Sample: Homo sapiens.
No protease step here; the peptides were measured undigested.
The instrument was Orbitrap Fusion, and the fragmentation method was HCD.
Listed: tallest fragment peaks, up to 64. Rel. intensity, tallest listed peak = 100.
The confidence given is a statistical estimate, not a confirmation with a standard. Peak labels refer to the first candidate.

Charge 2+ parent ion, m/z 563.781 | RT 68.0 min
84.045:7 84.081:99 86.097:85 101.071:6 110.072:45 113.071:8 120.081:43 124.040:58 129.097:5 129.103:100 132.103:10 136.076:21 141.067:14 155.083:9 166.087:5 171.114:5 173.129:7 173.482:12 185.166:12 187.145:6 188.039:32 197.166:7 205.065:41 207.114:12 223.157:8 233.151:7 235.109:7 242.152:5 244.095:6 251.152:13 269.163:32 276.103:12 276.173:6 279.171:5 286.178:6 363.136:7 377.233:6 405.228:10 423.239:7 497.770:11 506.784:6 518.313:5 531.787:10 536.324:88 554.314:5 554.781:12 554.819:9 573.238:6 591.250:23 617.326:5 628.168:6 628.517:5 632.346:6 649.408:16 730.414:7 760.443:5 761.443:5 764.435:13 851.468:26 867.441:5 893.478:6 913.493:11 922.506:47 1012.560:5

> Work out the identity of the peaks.
132.103: y1
269.163: y2
536.324: y5
649.408: y6
764.435: y7
851.468: y8
922.506: y9
205.065: b2
276.103: b3
363.136: b4
591.250: b6
251.152: y2-H2O
141.067: b2-CH4SO
573.238: b6-H2O
531.787: precursor-CH4SO++
554.781: precursor-H2O++
155.083: int(PG)
171.114: int(GL)
405.228: int(PGLH)
86.097: Imm-L/I
110.072: Imm-H

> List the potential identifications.
GM[Oxidation]ASDIPGLHL [confident, 99%]